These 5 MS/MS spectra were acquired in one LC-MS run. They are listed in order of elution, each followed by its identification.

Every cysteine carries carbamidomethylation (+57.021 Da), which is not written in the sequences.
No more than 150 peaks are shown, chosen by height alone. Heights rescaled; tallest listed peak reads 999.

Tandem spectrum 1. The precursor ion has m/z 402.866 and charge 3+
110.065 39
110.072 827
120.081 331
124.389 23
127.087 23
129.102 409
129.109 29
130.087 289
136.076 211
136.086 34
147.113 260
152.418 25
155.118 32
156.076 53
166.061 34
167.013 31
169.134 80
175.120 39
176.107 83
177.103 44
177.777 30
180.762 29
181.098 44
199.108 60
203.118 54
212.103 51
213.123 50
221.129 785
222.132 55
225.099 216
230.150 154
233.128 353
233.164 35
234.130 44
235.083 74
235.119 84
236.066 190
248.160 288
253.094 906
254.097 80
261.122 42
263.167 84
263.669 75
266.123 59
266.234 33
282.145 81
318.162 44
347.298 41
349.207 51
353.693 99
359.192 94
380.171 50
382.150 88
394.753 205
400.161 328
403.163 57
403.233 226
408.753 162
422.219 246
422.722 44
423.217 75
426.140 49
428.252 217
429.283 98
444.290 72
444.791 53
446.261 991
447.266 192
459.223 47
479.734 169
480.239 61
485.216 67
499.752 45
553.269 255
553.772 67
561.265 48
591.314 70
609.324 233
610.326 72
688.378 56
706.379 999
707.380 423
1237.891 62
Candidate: TFDHPYPTTK (very high)
Molecular formula: C56H79N13O17
Taxon: Homo sapiens
Order taken from the database: none
Identified fragments: imm H at 110.072, imm F at 120.081, y1-H2O at 129.102, y1-NH3 at 130.087, imm Y at 136.076, y1 at 147.113, int(PT-H2O) at 181.098, int(PT) at 199.108, a2 at 221.129, a2 13C at 222.132, int(DH-CO) at 225.099, y2-H2O at 230.150, int(PY-CO) at 233.128, int(PY-CO) 13C at 234.130, int(HP) at 235.119, y2 at 248.160, int(DH) at 253.094, int(DH) 13C at 254.097, int(PY) at 261.122, y3 at 349.207, y6++ at 353.693, int(FDH) at 400.161, y7++ at 422.219, y7++ 13C at 422.722, y4-H2O at 428.252, y4 at 446.261, y4 13C at 447.266, int(PYPT) at 459.223, y8++ at 479.734, y8++ 13C at 480.239, y9++ at 553.269, y9++ 13C at 553.772, y5-H2O at 591.314, y5 at 609.324, y5 13C at 610.326, y6 at 706.379, y6 13C at 707.380

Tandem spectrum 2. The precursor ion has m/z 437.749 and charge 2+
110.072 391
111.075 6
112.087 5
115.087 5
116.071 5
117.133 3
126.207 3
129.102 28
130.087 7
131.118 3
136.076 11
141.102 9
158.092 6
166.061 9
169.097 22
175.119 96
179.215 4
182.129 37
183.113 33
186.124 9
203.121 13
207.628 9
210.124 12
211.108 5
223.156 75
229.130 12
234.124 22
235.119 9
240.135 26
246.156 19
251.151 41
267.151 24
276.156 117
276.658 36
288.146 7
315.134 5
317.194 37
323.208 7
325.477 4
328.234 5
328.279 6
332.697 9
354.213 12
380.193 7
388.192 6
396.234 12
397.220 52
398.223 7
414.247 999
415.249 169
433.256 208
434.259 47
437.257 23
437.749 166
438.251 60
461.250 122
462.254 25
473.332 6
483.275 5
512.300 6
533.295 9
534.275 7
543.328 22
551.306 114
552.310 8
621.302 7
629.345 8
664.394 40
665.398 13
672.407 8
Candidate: [Gln->pyro-Glu]-QVLHPAAR (very high)
Molecular formula: C39H63N13O10
Taxon: Homo sapiens
Order taken from the database: Q1-V2
Identified fragments: imm H at 110.072, imm H 13C at 111.075, imm R-NH3 at 112.087, int(PA-CO) at 141.102, y1-NH3 at 158.092, int(PA) at 169.097, y1 at 175.119, a2 at 183.113, y4++ at 207.628, b2 at 211.108, int(LH-CO) at 223.156, y2-NH3 at 229.130, int(HP) at 235.119, int(PAA) at 240.135, y2 at 246.156, int(LH) at 251.151, y5++ at 276.156, y5++ 13C at 276.658, y3 at 317.194, y6++ at 332.697, y4-H2O at 396.234, y4-NH3 at 397.220, y4-NH3 13C at 398.223, y4 at 414.247, y4 13C at 415.249, a4 at 433.256, a4 13C at 434.259, p++ at 437.749, p++ 13C at 438.251, b4 at 461.250, b4 13C at 462.254, y5-NH3 at 534.275, y5 at 551.306, y5 13C at 552.310, b6 at 629.345, y6 at 664.394, y6 13C at 665.398

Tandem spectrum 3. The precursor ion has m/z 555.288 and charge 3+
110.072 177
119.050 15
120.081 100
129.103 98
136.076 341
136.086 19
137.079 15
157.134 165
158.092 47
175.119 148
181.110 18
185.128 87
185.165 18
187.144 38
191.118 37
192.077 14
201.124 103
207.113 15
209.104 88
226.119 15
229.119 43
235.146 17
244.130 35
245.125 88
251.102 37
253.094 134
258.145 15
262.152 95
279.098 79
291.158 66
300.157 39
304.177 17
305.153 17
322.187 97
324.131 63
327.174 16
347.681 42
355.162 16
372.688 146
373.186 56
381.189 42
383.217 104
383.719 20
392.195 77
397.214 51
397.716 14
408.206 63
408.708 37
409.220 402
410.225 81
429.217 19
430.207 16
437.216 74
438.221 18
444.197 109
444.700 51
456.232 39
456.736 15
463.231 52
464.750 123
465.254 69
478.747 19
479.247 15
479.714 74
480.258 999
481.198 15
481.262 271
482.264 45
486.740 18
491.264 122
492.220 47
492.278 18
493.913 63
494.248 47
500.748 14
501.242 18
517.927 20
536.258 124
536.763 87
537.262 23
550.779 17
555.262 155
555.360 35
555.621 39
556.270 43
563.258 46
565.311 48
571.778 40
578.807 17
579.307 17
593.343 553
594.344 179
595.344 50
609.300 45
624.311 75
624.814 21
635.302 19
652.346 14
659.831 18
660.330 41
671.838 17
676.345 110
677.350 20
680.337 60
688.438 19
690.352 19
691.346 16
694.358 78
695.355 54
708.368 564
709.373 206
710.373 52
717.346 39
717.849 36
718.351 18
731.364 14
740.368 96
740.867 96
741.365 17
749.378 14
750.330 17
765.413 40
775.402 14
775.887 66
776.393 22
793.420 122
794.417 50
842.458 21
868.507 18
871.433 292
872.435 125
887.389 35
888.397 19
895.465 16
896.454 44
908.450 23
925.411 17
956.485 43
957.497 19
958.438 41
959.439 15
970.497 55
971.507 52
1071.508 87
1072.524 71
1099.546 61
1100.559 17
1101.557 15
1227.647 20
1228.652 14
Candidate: IAHDKEVYDIAFSR (very high)
Molecular formula: C75H114N20O23
Taxon: Homo sapiens
Order taken from the database: none
Identified fragments: imm H at 110.072, imm F at 120.081, imm Y at 136.076, imm Y 13C at 137.079, a2 at 157.134, y1-NH3 at 158.092, y1 at 175.119, int(AH-CO) at 181.110, b2 at 185.128, int(EV-CO) at 201.124, int(AH) at 209.104, int(EV) at 229.119, int(DK) at 244.130, y2-NH3 at 245.125, int(YD-CO) at 251.102, int(HD) at 253.094, int(KE) at 258.145, y2 at 262.152, int(YD) at 279.098, int(DIA) at 300.157, b3-H2O at 304.177, b3 at 322.187, int(AHD) at 324.131, b6++ at 347.681, int(HDK) at 381.189, y3-NH3 at 392.195, b7++ at 397.214, b7++ 13C at 397.716, y3 at 409.220, y3 13C at 410.225, b4 at 437.216, b4 13C at 438.221, y4-NH3 at 463.231, b8++ at 478.747, b8++ 13C at 479.247, y4 at 480.258, y4 13C at 481.262, y4 13C2 at 482.264, y12+++ at 493.913, y12+++ 13C at 494.248, b9++ at 536.258, b9++ 13C at 536.763, b9++ 13C2 at 537.262, b5 at 565.311, y5 at 593.343, y5 13C at 594.344, y5 13C2 at 595.344, y11++ at 671.838, b6-H2O at 676.345, b6-H2O 13C at 677.350, y6-NH3 at 691.346, b6 at 694.358, b6 13C at 695.355, y6 at 708.368, y6 13C at 709.373, y6 13C2 at 710.373, y12-H2O++ at 731.364, y12++ at 740.368, y12++ 13C at 740.867, y12++ 13C2 at 741.365, y13++ at 775.887, y13++ 13C at 776.393, b7 at 793.420, b7 13C at 794.417, y7 at 871.433, y7 13C at 872.435, b8 at 956.485, b8 13C at 957.497, y8 at 970.497, y8 13C at 971.507, b9 at 1071.508, y9 at 1099.546, y9 13C at 1100.559, y9 13C2 at 1101.557, y10 at 1227.647, y10 13C at 1228.652

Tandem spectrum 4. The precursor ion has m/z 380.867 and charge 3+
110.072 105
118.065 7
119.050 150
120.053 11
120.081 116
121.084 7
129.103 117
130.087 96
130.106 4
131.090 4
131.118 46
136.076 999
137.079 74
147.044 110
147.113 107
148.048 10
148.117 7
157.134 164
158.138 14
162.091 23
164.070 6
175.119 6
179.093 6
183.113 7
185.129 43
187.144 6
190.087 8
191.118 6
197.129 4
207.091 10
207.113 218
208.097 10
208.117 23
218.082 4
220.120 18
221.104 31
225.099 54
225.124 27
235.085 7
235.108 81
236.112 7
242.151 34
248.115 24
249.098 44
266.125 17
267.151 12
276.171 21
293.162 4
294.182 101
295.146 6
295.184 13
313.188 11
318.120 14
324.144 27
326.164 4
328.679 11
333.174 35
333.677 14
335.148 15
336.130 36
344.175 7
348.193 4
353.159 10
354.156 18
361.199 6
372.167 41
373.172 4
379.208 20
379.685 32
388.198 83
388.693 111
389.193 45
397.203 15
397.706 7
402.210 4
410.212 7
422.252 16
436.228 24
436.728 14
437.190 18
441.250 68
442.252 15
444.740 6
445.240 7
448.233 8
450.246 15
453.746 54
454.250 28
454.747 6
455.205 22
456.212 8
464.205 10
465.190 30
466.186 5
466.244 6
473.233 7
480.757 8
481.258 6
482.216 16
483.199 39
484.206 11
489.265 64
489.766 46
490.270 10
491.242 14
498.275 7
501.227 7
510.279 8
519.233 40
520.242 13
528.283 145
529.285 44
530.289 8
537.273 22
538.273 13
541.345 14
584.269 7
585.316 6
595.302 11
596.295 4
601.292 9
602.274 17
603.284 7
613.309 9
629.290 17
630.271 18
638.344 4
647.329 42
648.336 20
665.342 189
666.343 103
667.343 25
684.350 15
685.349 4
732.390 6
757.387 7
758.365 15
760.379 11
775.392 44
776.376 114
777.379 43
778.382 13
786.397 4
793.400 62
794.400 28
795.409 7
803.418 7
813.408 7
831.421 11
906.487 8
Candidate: YALQHSFFK (very high)
Molecular formula: C56H77N13O13
Taxon: Homo sapiens
Order taken from the database: none
Identified fragments: imm H at 110.072, imm F at 120.081, imm F 13C at 121.084, y1-H2O at 129.103, y1-NH3 at 130.087, y1-H2O 13C at 130.106, y1-NH3 13C at 131.090, imm Y at 136.076, imm Y 13C at 137.079, y1 at 147.113, y1 13C at 148.117, int(AL-CO) at 157.134, int(AL-CO) 13C at 158.138, int(AL) at 185.129, a2 at 207.113, a2 13C at 208.117, int(HS) at 225.099, b2 at 235.108, b2 13C at 236.112, int(LQ) at 242.151, int(QH) at 266.125, int(FF-CO) at 267.151, y2-H2O at 276.171, y2 at 294.182, int(FF) at 295.146, y2 13C at 295.184, int(ALQ) at 313.188, y5++ at 333.174, y5++ 13C at 333.677, int(QHS-H2O) at 335.148, b3 at 348.193, int(QHS) at 353.159, int(HSF-H2O) at 354.156, int(HSF) at 372.167, int(HSF) 13C at 373.172, int(LQH) at 379.208, y6-H2O++ at 388.198, y6-NH3++ at 388.693, y6-NH3++ 13C at 389.193, y6++ at 397.203, y6++ 13C at 397.706, y3 at 441.250, y3 13C at 442.252, y7-H2O++ at 444.740, y7-H2O++ 13C at 445.240, int(ALQH) at 450.246, y7++ at 453.746, y7++ 13C at 454.250, int(LQHS) at 466.244, y8++ at 489.265, y8++ 13C at 489.766, y8++ 13C2 at 490.270, int(HSFF) at 519.233, y4 at 528.283, y4 13C at 529.285, y4 13C2 at 530.289, a5 at 585.316, b5-H2O at 595.302, b5 at 613.309, y5-H2O at 647.329, y5-H2O 13C at 648.336, y5 at 665.342, y5 13C at 666.343, y5 13C2 at 667.343, y6-H2O at 775.392, y6-NH3 at 776.376, y6-NH3 13C at 777.379, y6-NH3 13C2 at 778.382, y6 at 793.400, y6 13C at 794.400, y6 13C2 at 795.409, y7 at 906.487

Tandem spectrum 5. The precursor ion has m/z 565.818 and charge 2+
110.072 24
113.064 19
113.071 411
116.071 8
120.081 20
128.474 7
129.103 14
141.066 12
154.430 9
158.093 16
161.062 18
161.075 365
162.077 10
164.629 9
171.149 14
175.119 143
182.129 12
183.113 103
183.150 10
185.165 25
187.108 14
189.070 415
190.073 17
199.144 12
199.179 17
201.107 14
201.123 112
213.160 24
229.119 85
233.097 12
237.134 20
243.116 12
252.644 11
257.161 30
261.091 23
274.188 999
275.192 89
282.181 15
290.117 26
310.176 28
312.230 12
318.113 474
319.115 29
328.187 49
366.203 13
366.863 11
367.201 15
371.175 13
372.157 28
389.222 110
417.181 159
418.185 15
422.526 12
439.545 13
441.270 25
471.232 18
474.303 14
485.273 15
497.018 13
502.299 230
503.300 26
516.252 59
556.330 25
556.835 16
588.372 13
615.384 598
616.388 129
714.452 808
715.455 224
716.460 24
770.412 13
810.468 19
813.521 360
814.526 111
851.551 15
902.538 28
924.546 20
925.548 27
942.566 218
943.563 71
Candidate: GMEVVILDVR (very high)
Molecular formula: C49H87N13O15S
Taxon: Homo sapiens
Order taken from the database: G1-M2, L7-D8
Identified fragments: y1-NH3 at 158.093, a2 at 161.075, a2 13C at 162.077, int(VV-CO) at 171.149, y1 at 175.119, int(VI-CO) at 185.165, b2 at 189.070, b2 13C at 190.073, int(VV) at 199.144, int(EV-CO) at 201.123, int(VI) at 213.160, int(EV) at 229.119, int(ME-CO) at 233.097, y2-NH3 at 257.161, int(ME) at 261.091, y2 at 274.188, y2 13C at 275.192, a3 at 290.117, int(EVV-H2O) at 310.176, int(VVI) at 312.230, b3 at 318.113, b3 13C at 319.115, int(EVV) at 328.187, b4 at 417.181, b4 13C at 418.185, int(EVVI) at 441.270, y4-NH3 at 485.273, y4 at 502.299, y4 13C at 503.300, b5 at 516.252, y5 at 615.384, y5 13C at 616.388, y6 at 714.452, y6 13C at 715.455, y6 13C2 at 716.460, y7 at 813.521, y7 13C at 814.526, y8-H2O at 924.546, y8 at 942.566, y8 13C at 943.563

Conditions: Species of origin: Homo sapiens. Fragmented by HCD.